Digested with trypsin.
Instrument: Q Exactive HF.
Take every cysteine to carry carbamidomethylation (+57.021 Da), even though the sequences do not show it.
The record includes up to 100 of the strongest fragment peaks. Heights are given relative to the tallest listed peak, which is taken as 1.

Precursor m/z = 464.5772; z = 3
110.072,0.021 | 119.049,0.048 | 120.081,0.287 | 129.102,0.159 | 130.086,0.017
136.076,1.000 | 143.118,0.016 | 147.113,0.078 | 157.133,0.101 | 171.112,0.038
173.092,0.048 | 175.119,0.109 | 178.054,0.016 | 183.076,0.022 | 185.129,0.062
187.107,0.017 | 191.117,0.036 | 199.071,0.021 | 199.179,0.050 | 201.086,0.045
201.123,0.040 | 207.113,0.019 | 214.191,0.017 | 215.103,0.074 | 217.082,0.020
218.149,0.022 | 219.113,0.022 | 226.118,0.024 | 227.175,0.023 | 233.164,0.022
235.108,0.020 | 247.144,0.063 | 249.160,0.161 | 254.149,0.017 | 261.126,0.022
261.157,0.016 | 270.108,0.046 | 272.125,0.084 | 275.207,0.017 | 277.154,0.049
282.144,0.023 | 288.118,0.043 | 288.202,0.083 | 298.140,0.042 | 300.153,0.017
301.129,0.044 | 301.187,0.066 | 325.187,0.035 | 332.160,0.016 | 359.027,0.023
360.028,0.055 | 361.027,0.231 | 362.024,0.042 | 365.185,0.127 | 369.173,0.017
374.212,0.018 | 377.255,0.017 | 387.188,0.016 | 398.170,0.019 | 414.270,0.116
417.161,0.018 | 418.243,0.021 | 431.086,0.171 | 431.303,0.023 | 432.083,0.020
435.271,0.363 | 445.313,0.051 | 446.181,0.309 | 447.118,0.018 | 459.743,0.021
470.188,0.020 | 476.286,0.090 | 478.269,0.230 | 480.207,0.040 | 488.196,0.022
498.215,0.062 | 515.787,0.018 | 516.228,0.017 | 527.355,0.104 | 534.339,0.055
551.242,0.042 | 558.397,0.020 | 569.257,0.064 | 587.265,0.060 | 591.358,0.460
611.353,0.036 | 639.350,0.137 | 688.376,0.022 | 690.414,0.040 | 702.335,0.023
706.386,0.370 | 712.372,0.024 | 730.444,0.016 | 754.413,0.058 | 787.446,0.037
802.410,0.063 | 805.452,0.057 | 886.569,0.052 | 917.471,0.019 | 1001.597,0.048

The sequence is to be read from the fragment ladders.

The precursor at m/z 464.5772, charge 3+, has a neutral mass of 1390.710 Da.

Starting from water plus a proton (19.018), the y series reads from the C-terminus:
y1 175.119: +156.101 = R
y2 288.202: +113.083 = L/I
y3 435.271: +147.069 = F
y4 534.339: +99.068 = V
y5 591.358: +57.019 = G
y6 706.386: +115.028 = D
y7 805.452: +99.066 = V
Going from the last y ion to the whole peptide (MH+): 586.27 = an unresolved gap

b fragments, read from the N-terminus, starting with one proton (1.007):
b2 201.086: +200.079 = a gap that could be A + E
b3 300.153: +99.067 = V
b5 516.228: +216.075 = a gap that could be D + T, or E + S
b6 587.265: +71.037 = A

Partial sequence: <gap 200.079>V<gap 216.075>AVDGVFLR. Read L as L or I.

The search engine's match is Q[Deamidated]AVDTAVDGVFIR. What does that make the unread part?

Q[Deamidated]A accounts for the 200.079 gap (calc. 200.080).
DT accounts for the 216.075 gap (calc. 216.075).
Total: 1390.709 Da calculated, 1390.710 Da from the precursor.

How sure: 99%
Peak labels: {"120.081": "immonium F", "173.092": "a2", "175.119": "y1", "183.076": "b2-H2O", "201.086": "b2", "270.108": "int(DTA-H2O)", "272.125": "int(VDG)", "282.144": "b3-H2O", "288.118": "int(DTA)", "288.202": "y2", "300.153": "b3", "387.188": "int(AVDT)", "418.243": "y3-NH3", "435.271": "y3", "498.215": "b5-H2O", "516.228": "b5", "534.339": "y4", "569.257": "b6-H2O", "587.265": "b6", "591.358": "y5", "688.376": "y6-H2O", "706.386": "y6", "787.446": "y7-H2O", "805.452": "y7"}